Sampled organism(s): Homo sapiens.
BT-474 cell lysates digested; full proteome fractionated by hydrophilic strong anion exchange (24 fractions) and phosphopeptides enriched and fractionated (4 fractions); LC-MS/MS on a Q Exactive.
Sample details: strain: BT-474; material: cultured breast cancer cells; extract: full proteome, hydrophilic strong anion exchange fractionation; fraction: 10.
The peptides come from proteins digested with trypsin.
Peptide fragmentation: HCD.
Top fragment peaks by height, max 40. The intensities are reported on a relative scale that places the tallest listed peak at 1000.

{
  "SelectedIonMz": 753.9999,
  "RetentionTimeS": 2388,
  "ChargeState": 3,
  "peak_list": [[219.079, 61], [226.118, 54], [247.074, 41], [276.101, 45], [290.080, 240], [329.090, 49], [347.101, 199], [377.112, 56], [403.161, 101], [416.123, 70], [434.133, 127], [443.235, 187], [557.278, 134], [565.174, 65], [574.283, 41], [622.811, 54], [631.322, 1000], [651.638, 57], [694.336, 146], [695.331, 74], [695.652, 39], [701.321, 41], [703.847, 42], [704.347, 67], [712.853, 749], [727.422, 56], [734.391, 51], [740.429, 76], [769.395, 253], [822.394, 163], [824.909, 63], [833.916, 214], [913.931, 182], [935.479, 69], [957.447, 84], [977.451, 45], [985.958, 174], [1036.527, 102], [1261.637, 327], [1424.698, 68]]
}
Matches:
1. (carb)-DMGSC(cam)EIYPQTIQHNPNGR (prob. 99%)
PTMs: carbamylation on the N-terminus and carbamidomethylation on C5
Precursor error: -0.8 ppm
Protein's organism: Homo sapiens
Neutral mass: 2258.978 Da
Residues the ladder does not order: P9-Q10, P16-R19
Fragment ions: y11++ (631.32); y12++ (712.85); y11+ (1261.64); y13++ (769.40); b2+ (290.08); y14++ (833.92); b3+ (347.10); y4+ (443.24); y15++ (913.93); y17++ (985.96); y7+ (822.39); y6+ (694.34); y5+ (557.28); b4+ (434.13); y9+ (1036.53); int C(cam)EI (403.16); y16++ (957.45); b4-H2O+ (416.12); y8+ (935.48); y12+ (1424.70); y12-NH3++ (704.35); y14-H2O++ (824.91); int SC(cam)E (377.11); y11-NH3++ (622.81); int PQ (226.12); b3-H2O+ (329.09); y17-NH3++ (977.45); int MGS (276.10); y12-H2O++ (703.85); y10-NH3++ (574.28); y18+++ (701.32)